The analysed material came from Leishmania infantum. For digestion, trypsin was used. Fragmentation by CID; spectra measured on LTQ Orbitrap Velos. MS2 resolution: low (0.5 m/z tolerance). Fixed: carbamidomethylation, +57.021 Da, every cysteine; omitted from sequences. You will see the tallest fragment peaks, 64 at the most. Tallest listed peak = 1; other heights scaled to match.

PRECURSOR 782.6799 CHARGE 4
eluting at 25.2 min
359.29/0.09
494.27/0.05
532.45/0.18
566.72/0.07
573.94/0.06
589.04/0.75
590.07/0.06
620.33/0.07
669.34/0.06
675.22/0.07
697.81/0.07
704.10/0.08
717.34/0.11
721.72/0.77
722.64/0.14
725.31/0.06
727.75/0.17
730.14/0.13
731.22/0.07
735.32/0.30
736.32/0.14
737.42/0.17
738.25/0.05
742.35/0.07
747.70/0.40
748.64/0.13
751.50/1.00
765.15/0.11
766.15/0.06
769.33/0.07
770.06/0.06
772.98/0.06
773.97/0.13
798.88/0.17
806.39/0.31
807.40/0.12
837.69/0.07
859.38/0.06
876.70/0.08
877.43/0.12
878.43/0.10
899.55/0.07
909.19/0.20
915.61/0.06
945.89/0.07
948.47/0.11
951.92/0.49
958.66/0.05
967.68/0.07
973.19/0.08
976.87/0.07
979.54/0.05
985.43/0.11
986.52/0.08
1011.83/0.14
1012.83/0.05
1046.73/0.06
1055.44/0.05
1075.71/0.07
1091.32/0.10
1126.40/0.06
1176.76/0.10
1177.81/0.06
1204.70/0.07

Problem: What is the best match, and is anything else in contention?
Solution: VRPAVTPTQLIPPRPTPTVSAAAADDTQTR
Assignment confidence: 0.99

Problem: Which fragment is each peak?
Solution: b10++ = 532.45 | b11++ = 589.04 | y5 = 620.33 | y6-H2O = 717.34 | b21+++ = 727.75 | y6 = 735.32 | y6 isotope = 736.32 | b22+++ = 751.50 | b24+++ = 798.88 | y7 = 806.39 | y7 isotope = 807.40 | y8-H2O = 859.38 | y8 = 877.43 | b27+++ = 909.19 | y9 = 948.47 | b28+++ = 951.92 | b29+++ = 985.43 | b19++ = 1011.83 | b22++ = 1126.40 | b11 = 1176.76 | b11 isotope = 1177.81

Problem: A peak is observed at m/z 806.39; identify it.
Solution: The identity of the m/z 806.39 peak is y7: the last 7 residues (ADDTQTR), charge 1+.